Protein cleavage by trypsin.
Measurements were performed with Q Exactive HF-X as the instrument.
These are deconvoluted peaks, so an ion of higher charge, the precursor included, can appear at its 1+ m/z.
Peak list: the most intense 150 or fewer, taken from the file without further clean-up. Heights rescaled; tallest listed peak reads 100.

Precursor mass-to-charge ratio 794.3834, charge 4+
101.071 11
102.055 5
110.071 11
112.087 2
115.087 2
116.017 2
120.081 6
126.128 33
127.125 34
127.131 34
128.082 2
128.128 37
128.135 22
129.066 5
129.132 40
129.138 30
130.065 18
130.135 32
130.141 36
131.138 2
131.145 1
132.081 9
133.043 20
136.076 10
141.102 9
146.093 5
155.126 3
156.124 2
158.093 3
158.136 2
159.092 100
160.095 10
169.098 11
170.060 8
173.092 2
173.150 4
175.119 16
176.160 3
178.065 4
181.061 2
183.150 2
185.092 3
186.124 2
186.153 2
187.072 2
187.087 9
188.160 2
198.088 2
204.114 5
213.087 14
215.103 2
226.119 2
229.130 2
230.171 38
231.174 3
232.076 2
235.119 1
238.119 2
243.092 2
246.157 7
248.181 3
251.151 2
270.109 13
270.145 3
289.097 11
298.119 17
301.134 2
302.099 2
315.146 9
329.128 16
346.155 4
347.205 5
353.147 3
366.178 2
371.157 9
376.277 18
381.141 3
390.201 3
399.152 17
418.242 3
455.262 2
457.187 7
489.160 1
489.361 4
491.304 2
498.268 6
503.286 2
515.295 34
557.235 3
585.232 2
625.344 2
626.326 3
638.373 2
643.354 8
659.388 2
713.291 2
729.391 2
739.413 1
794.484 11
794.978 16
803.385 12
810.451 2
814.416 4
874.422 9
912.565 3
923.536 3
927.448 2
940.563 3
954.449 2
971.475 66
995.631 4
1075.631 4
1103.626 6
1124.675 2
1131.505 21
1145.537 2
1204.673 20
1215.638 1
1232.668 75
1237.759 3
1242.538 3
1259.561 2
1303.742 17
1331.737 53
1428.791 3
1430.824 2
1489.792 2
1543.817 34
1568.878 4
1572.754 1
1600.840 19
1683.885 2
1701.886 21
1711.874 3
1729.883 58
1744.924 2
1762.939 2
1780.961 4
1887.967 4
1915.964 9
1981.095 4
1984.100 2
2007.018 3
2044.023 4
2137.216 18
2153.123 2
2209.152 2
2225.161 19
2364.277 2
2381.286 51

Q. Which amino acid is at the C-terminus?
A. Arginine [R].

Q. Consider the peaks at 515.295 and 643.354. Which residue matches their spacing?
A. Subtraction gives 128.059, which matches the residue mass of glutamine (Q) (128.059).

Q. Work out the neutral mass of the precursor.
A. 3173.504 Da, found by subtracting 1.00728 from the m/z and multiplying the difference by 4.

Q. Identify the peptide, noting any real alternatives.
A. {"[+229.1629]-C[+57.0215]LRPALYEVPDGEWQC[+57.0215]PAC[+57.0215]QPATAR": "99%"}

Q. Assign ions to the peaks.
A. 159.092 imm(W), 1232.668 b8, 971.475 y9, 1729.883 b13, 1331.737 b9, 129.132 tag reporter, 230.171 cleaved tag, 128.128 tag reporter, 130.141 tag reporter, 1543.817 b11, 127.131 tag reporter, 127.125 tag reporter, 515.295 y5, 126.128 tag reporter, 130.135 tag reporter, 129.138 tag reporter, 128.135 tag reporter, 1131.505 y10, 1701.886 a13, 1204.673 a8, 133.043 imm(C(cam)), 1600.840 b12, 399.152 int. PDGE, 1303.742 a9, 175.119 y1, 329.128 int. C[+57.0215]PA, 213.087 int. PD, 270.109 int. PDG, 803.385 y7, 289.097 int. QC[+57.0215], 101.071 imm(Q), 169.098 int. PA, 160.095 imm(W) M+1, 136.076 imm(Y), 1915.964 b14, 141.102 int. PA-CO, 315.146 int. WQ, 874.422 y8, 643.354 y6, 457.187 int. QC[+57.0215]PA, 246.157 y2, 498.268 y5-NH3, 1103.626 b7, 102.055 imm(E), 347.205 y3, 2044.023 b15, 1887.967 a14, 1075.631 a7, 185.092 int. PD-CO, 390.201 b1, 940.563 b6, 923.536 b6-NH3, 1428.791 b10, 418.242 y4, 1711.874 b13-H2O, 270.145 int. PAT, 1242.538 y11-NH3, 912.565 a6, 158.093 y1-NH3, 231.174 cleaved tag M+1, 626.326 y6-NH3, 659.388 b3, 302.099 int. DGE, 585.232 int. PDGEW, 1259.561 y11, 625.344 y6-H2O, 187.072 int. GE, 954.449 y9-NH3, 173.092 int. AT, 232.076 int. AC[+57.0215], 713.291 int. PDGEWQ, 810.451 b5-NH3, 229.130 y2-NH3, 112.087 imm(R-NH3), 503.286 b2, 226.119 int. QP, 131.138 tag reporter, 739.413 b4-NH3, 1215.638 b8-NH3, 131.145 tag reporter, 489.160 int. C[+57.0215]PAC[+57.0215]